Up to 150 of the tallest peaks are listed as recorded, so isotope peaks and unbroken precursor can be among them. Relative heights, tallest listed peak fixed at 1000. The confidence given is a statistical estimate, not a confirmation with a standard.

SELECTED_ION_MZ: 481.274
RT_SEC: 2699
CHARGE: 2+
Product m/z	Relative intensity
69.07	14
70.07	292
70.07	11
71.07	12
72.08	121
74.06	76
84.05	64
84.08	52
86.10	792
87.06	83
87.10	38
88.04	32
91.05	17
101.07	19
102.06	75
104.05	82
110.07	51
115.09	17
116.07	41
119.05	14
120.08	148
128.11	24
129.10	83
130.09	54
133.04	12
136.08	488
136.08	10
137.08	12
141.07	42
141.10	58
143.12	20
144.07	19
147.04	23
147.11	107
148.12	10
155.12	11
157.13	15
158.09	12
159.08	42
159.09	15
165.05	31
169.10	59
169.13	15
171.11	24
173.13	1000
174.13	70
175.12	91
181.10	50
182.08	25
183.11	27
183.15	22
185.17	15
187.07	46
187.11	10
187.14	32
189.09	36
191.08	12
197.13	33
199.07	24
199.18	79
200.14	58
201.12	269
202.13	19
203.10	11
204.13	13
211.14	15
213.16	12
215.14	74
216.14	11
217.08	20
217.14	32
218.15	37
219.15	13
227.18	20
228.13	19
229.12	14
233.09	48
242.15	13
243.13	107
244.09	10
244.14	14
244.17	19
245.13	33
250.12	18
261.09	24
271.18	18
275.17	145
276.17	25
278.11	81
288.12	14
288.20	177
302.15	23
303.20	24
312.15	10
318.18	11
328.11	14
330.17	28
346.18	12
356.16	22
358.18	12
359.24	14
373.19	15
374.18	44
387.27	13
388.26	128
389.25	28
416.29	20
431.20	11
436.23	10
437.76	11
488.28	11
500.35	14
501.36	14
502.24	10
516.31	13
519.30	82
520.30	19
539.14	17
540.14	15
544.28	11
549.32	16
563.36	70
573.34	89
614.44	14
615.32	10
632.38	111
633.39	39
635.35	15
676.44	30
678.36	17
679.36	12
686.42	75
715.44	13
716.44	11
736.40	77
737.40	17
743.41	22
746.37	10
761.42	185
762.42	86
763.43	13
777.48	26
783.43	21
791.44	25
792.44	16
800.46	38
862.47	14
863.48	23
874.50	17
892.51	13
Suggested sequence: SLELMLGAK (99%)
Molecular formula: C42H76N10O13S; Theoretical neutral mass: 960.5314 Da; Cleavages seen: 8 of 8
Fragment ions: 147.11 (y1), 218.15 (y2), 275.17 (y3), 388.26 (y4), 519.30 (y5), 632.38 (y6), 761.42 (y7), 874.50 (y8), 437.76 (y8++), 201.12 (b2), 330.17 (b3), 129.10 (y1-H2O), 130.09 (y1-NH3), 200.14 (y2-H2O), 743.41 (y7-H2O), 183.11 (b2-H2O), 312.15 (b3-H2O), 173.13 (a2), 143.12 (internal-LG-CO), 171.11 (internal-LG), 215.14 (internal-LE-CO), 217.14 (internal-LM-CO), 242.15 (internal-LGA), 243.13 (internal-LE), 245.13 (internal-LM), 302.15 (internal-MLG), 356.16 (internal-ELM-H2O), 373.19 (internal-MLGA), 374.18 (internal-ELM), 84.05 (imm E-H2O), 84.08 (imm K-NH3), 86.10 (imm L/I), 102.06 (imm E), 104.05 (imm M), 87.10 (imm L/I iso1), 148.12 (y1 iso1), 174.13 (a2 iso1), 202.13 (b2 iso1), 216.14 (internal-LE-CO iso1), 244.14 (internal-LE iso1), 276.17 (y3 iso1), 389.25 (y4 iso1), 520.30 (y5 iso1), 633.39 (y6 iso1), 762.42 (y7 iso1), 763.43 (y7 iso2)

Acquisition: Proteins were subjected to digestion with trypsin. The fragmentation method was HCD.